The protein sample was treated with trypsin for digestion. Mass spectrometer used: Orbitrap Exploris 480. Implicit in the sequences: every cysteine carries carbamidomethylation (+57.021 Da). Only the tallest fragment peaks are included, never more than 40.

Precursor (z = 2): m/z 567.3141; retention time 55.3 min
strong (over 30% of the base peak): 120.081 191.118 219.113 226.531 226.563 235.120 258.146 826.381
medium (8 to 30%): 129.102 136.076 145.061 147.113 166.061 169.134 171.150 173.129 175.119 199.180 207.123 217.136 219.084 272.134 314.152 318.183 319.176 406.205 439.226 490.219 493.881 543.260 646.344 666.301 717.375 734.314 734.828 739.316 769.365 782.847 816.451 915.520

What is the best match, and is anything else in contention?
{"AFVVAAIDEAK": "near certain"}

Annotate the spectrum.
147.113 is y1; 646.344 is y6; 717.375 is y7; 816.451 is y8; 915.520 is y9; 219.113 is b2; 318.183 is b3; 129.102 is y1-18; 191.118 is a2; 120.081 is Imm-F

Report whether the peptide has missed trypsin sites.
Missed cleavages: none.

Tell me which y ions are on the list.
y1, y6, y7, y8 and y9.